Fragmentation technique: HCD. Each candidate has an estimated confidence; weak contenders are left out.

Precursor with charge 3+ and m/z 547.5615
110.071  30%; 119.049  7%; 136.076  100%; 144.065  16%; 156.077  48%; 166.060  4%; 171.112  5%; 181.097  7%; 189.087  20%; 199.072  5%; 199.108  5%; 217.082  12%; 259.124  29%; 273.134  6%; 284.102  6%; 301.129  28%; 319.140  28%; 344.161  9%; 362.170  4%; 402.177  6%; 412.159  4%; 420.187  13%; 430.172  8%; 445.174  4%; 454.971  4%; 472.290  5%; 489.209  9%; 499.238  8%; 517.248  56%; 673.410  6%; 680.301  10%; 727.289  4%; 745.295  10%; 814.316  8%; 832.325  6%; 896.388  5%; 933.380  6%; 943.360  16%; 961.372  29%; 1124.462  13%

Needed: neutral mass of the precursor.
1639.663 Da, found by subtracting 1.00728 from the m/z and multiplying the difference by 3.

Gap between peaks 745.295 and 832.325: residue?
Observed difference: 87.030. Matching residue: serine (S). Residue mass: 87.032.

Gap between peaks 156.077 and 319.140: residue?
A residue mass of 163.063, that of tyrosine (Y), matches the observed gap of 163.063.

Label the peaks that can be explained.
| m/z | ion |
|---|---|
| 156.077 | y1 +H |
| 319.140 | y2 +Y |
| 420.187 | y3 +T |
| 259.124 | y4²⁺ +P |
| 680.301 | y5 +Y |
| 1124.462 | y9 |
| 217.082 | b2 +DT |
| 745.295 | b6 |
| 832.325 | b7 +S |
| 961.372 | b8 +E |
| 301.129 | y2-H2O |
| 402.177 | y3-H2O |
| 199.072 | b2-H2O |
| 727.289 | b6-H2O |
| 814.316 | b7-H2O |
| 943.360 | b8-H2O |
| 189.087 | a2 |
| 933.380 | a8 |
| 171.112 | int. PT-CO |
| 181.097 | int. PT-H2O |
| 199.108 | int. PT |
| 344.161 | int. YPT-H2O |
| 362.170 | int. YPT |
| 445.174 | int. PMSE |
| 110.071 | H immonium |
| 136.076 | Y immonium |

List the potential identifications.
DTYHPMSEYPTYH (0.99)

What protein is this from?
Mucin-1 (MUC1, P15941), residues 1201 to 1213.

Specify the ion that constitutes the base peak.
The peak at m/z 136.076 comes from Y immonium, that is, the immonium ion of tyrosine.

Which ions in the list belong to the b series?
b2, b6, b7 and b8.

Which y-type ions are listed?
y1, y2, y3, y4, y5 and y9.